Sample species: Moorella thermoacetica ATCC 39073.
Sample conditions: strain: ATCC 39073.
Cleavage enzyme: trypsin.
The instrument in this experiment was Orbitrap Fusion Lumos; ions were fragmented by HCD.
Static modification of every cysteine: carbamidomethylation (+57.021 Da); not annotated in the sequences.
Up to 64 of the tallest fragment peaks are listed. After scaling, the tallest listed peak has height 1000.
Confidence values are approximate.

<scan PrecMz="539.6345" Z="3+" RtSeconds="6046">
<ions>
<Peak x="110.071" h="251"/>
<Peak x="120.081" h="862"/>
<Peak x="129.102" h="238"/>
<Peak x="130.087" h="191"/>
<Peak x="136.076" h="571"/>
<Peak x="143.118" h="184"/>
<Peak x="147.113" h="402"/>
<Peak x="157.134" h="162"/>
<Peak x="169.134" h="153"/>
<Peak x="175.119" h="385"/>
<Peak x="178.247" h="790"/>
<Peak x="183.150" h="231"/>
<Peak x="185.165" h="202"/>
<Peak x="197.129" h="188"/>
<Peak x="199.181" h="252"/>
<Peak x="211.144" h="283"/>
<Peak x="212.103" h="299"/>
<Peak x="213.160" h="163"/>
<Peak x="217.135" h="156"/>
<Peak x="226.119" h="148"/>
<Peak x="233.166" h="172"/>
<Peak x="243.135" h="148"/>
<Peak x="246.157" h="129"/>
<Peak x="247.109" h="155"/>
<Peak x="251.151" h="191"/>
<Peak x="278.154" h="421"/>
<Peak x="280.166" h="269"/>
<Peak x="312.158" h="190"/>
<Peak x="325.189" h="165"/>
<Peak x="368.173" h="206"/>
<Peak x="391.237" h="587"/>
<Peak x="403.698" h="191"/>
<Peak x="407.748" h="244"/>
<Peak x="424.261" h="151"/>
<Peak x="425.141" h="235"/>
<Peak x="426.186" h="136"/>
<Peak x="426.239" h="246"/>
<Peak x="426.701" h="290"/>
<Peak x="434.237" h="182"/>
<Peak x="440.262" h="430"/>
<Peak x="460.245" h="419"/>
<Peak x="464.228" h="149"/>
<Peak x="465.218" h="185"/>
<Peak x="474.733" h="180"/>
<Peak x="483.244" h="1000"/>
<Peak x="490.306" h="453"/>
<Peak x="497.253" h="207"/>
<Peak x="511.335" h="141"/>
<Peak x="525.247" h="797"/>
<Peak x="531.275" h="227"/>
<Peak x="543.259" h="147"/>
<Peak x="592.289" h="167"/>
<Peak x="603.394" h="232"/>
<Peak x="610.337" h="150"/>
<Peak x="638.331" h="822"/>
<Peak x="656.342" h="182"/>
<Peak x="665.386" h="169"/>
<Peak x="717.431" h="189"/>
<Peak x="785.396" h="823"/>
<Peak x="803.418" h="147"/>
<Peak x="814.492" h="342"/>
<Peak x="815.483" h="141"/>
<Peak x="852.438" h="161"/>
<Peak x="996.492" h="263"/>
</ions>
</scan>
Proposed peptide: EYLHLFPNLVLMK
Certainty: firm
Mods: none
Molecular formula: C78H121N17O18S
Error: +1.3 ppm
Matched intensity: 50%
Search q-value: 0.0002
Measured neutral mass: 1615.882 Da
Order not fixed by the main ion series: E1-H4
Explained peaks: y1 +K at 147.113 | y2 +M at 278.154 | y3 +L at 391.237 | y4 +V at 490.306 | y5 +L at 603.394 | y6 +N at 717.431 | y7 +P at 814.492 | y7^2+ at 407.748 | b4 at 543.259 | b5 +L at 656.342 | b6 +F at 803.418 | y1-H2O at 129.102 | y1-NH3 at 130.087 | b4-H2O at 525.247 | b5-H2O at 638.331 | b6-H2O at 785.396 | b8-H2O at 996.492 | internal LV-CO at 185.165 | internal PN at 212.103 | internal LV at 213.160 | internal LH at 251.151 | internal PNL at 325.189 | imm(H) at 110.071 | imm(F) at 120.081 | imm(Y) at 136.076